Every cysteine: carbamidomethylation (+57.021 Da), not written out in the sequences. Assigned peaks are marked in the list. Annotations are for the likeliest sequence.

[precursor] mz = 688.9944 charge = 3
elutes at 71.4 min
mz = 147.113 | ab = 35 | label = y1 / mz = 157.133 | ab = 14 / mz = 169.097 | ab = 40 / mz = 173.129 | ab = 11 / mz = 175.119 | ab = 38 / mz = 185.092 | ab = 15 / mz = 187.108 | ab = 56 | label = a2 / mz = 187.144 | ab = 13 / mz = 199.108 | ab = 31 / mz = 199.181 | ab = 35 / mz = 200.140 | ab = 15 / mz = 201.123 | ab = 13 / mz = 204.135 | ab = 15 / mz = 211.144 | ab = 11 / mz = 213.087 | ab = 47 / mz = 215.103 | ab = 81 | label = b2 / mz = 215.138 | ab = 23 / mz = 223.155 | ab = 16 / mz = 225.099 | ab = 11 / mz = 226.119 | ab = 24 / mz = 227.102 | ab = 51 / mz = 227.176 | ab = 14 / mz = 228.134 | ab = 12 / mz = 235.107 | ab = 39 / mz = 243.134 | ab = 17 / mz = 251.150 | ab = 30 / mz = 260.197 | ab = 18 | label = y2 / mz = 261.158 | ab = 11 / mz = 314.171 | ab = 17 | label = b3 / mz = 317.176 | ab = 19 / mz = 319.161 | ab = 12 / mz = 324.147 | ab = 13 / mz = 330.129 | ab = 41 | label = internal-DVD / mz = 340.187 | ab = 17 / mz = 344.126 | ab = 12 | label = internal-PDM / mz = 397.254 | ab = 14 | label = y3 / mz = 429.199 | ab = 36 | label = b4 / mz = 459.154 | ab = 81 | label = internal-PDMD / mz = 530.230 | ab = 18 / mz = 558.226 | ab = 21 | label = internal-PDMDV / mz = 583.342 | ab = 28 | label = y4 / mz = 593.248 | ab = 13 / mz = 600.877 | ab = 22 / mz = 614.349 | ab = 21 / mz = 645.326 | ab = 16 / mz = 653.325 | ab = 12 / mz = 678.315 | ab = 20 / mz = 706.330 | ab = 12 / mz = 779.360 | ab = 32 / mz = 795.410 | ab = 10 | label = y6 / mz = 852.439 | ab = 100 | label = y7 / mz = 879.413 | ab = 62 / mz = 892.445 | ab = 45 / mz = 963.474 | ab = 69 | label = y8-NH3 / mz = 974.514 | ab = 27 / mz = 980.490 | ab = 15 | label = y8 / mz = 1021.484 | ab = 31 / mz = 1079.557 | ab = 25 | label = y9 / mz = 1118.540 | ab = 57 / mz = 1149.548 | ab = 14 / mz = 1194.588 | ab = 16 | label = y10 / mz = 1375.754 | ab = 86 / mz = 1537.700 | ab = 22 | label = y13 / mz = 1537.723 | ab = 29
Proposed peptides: {"VDVDVPDMDVQGPDWHLK": "99%"}
Molecular formula: C91H137N23O30S; Calculated mass: 2063.9622 Da; Error: -0.4 ppm

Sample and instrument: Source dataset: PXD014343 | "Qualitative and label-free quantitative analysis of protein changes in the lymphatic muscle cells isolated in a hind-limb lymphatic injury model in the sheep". The sample analysed here came from Ovis aries. The sample: material: primary lymphatic muscle cells (cultured); medium: DMEM high glucose with 10% fetal bovine serum; pooling: cells pooled from three sheep by leg of origin. Peptides were produced with trypsin as the protease. The data come from Q Exactive.